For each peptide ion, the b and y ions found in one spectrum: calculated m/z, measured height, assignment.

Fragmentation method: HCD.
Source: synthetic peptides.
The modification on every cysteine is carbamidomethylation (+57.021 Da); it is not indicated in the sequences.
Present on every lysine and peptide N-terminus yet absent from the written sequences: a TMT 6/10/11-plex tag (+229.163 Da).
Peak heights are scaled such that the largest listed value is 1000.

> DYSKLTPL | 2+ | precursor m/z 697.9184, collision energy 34
229.155=220 y(2)
330.202=30 y(3)
345.197=140 b(1)
476.779=220 b(4)(2+)
508.260=40 b(2)
533.321=420 b(5)(2+)
583.845=1000 b(6)(2+)
595.292=40 b(3)
632.371=20 b(7)(2+)
800.544=10 y(5)
887.576=30 y(6)
952.550=30 b(4)
1050.640=40 y(7)
1065.635=30 b(5)
1166.682=50 b(6)

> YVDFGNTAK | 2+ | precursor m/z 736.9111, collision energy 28
376.276=250 y(1)
393.234=370 b(1)
447.313=140 y(2)
492.302=300 b(2)
548.361=90 y(3)
607.329=1000 b(3)
662.403=90 y(4)
719.425=290 y(5)
754.397=160 b(4)
811.419=60 b(5)
866.493=670 y(6)
925.462=60 b(6)
981.520=230 y(7)
1026.509=70 b(7)
1080.589=240 y(8)
1097.547=50 b(8)

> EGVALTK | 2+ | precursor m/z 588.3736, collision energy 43
359.213=770 b(1)
376.276=790 y(1)
416.234=430 b(2)
477.323=760 y(2)
515.303=910 b(3)
586.340=1000 b(4)
590.407=370 y(3)
661.445=420 y(4)
699.424=370 b(5)
760.513=40 y(5)
800.472=150 b(6)
817.534=280 y(6)

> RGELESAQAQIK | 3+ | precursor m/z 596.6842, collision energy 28
286.671=50 b(3)(2+)
309.213=40 y(3)(2+)
343.213=20 b(4)(2+)
344.731=30 y(4)(2+)
376.276=600 y(1)
407.735=160 b(5)(2+)
408.761=20 y(5)(2+)
451.251=120 b(6)(2+)
486.769=220 b(7)(2+)
489.360=500 y(2)
550.799=1000 b(8)(2+)
572.335=80 b(3)
586.317=600 b(9)(2+)
617.418=350 y(3)
650.346=550 b(10)(2+)
688.456=290 y(4)
706.888=130 b(11)(2+)
814.462=30 b(5)
901.494=20 b(6)
972.531=60 b(7)
974.583=20 y(7)
1100.590=40 b(8)
1171.627=20 b(9)

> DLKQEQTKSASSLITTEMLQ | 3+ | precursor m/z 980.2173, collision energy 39
147.076=1000 y(1)
260.160=352 y(2)
345.197=546 b(1)
408.273=45 b(3)(2+)
458.281=114 b(2)
472.302=68 b(4)(2+)
536.824=136 b(5)(2+)
600.853=68 b(6)(2+)
830.006=171 b(8)(2+)
873.522=159 b(9)(2+)
909.040=159 b(10)(2+)
952.556=250 b(11)(2+)
996.072=409 b(12)(2+)
1052.615=398 b(13)(2+)
1072.640=125 b(5)
1109.156=148 b(14)(2+)
1200.699=68 b(6)
1274.725=68 b(17)(2+)

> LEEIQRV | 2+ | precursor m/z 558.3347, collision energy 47
118.086=40 y(1)
274.187=80 y(2)
343.254=280 b(1)
402.246=40 y(3)
472.297=570 b(2)
515.330=100 y(4)
601.339=1000 b(3)
644.373=70 y(5)
714.424=140 b(4)
773.415=40 y(6)

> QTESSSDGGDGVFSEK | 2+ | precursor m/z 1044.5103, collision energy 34
358.229=590 b(1)
376.276=680 y(1)
459.276=260 b(2)
505.318=230 y(2)
588.319=450 b(3)
592.350=450 y(3)
675.351=210 b(4)
739.419=400 y(4)
762.383=160 b(5)
838.487=50 y(5)
849.415=90 b(6)
895.509=1000 y(6)
964.442=880 b(7)
1010.536=60 y(7)
1021.464=90 b(8)
1067.557=60 y(8)
1078.485=50 b(9)
1124.578=710 y(9)
1193.512=500 b(10)
1239.605=50 y(10)
1250.533=90 b(11)
1326.637=80 y(11)
1349.602=80 b(12)
1413.670=30 y(12)
1496.670=50 b(13)
1500.702=40 y(13)
1712.745=20 b(15)
1730.792=40 y(15)